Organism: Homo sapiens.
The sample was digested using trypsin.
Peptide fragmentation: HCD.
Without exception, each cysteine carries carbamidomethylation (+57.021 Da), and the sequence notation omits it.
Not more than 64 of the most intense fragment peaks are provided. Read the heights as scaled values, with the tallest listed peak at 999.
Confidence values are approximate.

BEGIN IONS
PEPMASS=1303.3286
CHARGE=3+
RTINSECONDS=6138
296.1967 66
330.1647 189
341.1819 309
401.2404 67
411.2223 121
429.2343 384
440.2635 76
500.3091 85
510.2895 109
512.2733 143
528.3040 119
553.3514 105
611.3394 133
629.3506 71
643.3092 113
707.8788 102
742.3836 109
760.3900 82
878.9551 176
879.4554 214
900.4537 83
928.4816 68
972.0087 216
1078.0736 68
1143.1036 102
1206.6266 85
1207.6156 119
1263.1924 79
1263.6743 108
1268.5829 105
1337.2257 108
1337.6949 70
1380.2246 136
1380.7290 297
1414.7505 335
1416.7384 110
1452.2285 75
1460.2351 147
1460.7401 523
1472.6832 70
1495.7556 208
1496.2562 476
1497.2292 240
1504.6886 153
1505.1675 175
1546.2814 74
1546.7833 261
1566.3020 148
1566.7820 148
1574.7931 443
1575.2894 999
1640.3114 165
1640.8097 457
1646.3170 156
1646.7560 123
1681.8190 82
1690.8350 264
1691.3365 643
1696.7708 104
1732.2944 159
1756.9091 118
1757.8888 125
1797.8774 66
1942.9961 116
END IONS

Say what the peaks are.
296.1967 [b3-H2O], 330.1647 [int(TLD)], 401.2404 [a4], 411.2223 [b4-H2O], 429.2343 [b4], 440.2635 [y4], 500.3091 [a5], 510.2895 [b5-H2O], 528.3040 [b5], 553.3514 [y5], 611.3394 [b6-H2O], 629.3506 [b6], 707.8788 [y13++], 742.3836 [b7-H2O], 760.3900 [b7], 878.9551 [y17++], 879.4554 [y17++ isotope], 900.4537 [b9-H2O], 928.4816 [y18++], 972.0087 [y19++], 1078.0736 [y21++], 1206.6266 [y23++], 1380.2246 [y26++], 1380.7290 [y26++ isotope], 1414.7505 [y13], 1460.2351 [y27++], 1495.7556 [y28++], 1496.2562 [y28++ isotope], 1546.2814 [y29++], 1546.7833 [y29++ isotope], 1574.7931 [y30++], 1575.2894 [y30++ isotope], 1640.3114 [y31++], 1640.8097 [y31++ isotope], 1681.8190 [y32-H2O++], 1690.8350 [y32++], 1691.3365 [y32++ isotope], 1756.9091 [y17], 1797.8774 [y34++], 1942.9961 [y19]

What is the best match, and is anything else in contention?
VTLDVTMGTACSFLQELVSVGLGDSRTGEMTVLGHVK, probability 99%

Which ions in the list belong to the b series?
b4, b5, b6 and b7.

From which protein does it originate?
DNA-directed RNA polymerase III subunit RPC4 (POLR3D, P05423), residues 344 to 380.

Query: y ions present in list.
y4, y5, y13, y17, y18, y19, y21, y23, y26, y27, y28, y29, y30, y31, y32 and y34.

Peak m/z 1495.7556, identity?
m/z 1495.7556 is due to y28++, that is, the last 28 residues (ACSFLQELVSVGLGDSRTGEMTVLGHVK), charge 2+.